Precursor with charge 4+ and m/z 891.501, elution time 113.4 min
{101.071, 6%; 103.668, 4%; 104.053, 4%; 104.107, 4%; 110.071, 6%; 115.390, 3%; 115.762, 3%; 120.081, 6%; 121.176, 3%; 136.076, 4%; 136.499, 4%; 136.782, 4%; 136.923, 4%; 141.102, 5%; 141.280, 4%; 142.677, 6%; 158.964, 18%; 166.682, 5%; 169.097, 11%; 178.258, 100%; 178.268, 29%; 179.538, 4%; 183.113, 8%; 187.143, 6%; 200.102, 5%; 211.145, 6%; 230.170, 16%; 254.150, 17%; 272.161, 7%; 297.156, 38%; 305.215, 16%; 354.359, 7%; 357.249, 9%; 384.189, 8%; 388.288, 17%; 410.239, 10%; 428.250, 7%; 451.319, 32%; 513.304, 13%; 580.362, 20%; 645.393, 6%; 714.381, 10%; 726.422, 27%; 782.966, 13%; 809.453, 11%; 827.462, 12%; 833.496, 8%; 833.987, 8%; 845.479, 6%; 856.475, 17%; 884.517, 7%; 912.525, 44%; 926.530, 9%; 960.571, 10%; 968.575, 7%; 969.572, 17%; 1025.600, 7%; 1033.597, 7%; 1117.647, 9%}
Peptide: ISALQSAGVVVSMSPAQLGTTIYK(tmtpro)EFEK(tmtpro) [strong, 90%]
Mods: a TMTpro tag on K24 and a TMTpro tag on K28
Molecular formula: C148[13C]14H266N34[15N]4O48S
Share of listed intensity explained: 47%
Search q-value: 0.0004
Precursor neutral mass: 3561.975 Da
Marked peaks:
451.319 y1
580.362 y2
856.475 y4
726.422 y6++
782.966 y7++
833.496 y8++
912.525 y10++
272.161 b3
513.304 b5
827.462 b9
926.530 b10
1025.600 b11
183.113 b2-H2O
254.150 b3-H2O
809.453 b9-H2O
297.156 internal-PAQ
384.189 internal-SPAQ
410.239 internal-PAQL
101.071 Q immonium
104.053 M immonium
120.081 F immonium
136.076 Y immonium
305.215 whole tag

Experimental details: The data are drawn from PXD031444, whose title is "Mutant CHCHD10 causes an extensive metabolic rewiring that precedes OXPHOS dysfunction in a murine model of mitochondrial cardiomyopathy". Biological source: Mus musculus. The sample: material: heart. The protein sample was treated with trypsin for digestion. Note that the data were acquired on Orbitrap Fusion Lumos with HCD fragmentation.